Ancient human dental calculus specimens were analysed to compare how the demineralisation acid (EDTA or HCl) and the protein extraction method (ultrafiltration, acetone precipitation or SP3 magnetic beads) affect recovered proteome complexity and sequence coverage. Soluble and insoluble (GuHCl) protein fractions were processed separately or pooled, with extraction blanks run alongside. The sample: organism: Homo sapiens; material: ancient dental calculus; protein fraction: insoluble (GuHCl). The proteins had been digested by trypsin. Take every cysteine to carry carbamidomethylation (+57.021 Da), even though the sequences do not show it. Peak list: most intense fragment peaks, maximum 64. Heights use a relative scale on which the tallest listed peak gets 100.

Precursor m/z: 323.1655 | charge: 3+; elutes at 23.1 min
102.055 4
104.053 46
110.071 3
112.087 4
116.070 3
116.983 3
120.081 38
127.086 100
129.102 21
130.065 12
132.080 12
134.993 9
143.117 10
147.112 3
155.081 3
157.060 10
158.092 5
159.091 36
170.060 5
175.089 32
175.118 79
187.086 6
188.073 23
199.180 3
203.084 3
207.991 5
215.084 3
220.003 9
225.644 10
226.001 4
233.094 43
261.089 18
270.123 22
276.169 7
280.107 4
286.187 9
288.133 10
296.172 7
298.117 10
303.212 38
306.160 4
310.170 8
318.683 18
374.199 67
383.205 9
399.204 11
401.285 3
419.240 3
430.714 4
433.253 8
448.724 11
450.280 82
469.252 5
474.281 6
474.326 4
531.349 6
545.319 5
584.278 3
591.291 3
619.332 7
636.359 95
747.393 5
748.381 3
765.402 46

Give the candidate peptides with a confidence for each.
AMEWFKR
Confidence: 99%
Close rivals: none found

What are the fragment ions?
102.055 imm(E), 104.053 imm(M), 112.087 imm(R-NH3), 120.081 imm(F), 158.092 y1-NH3, 159.091 imm(W), 175.089 a2, 175.118 y1, 203.084 b2, 225.644 y3^2, 233.094 int(ME-CO), 261.089 int(ME), 276.169 int(FK), 286.187 y2-NH3, 303.212 y2, 310.170 y4-NH3^2, 318.683 y4^2, 374.199 y5-H2O^2, 383.205 y5^2, 433.253 y3-NH3, 448.724 y6^2, 450.280 y3, 591.291 int(EWFK), 619.332 y4-NH3, 636.359 y4, 747.393 y5-H2O, 748.381 y5-NH3, 765.402 y5

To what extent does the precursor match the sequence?
Theory gives m/z 323.1655; the error is then +0.1 ppm.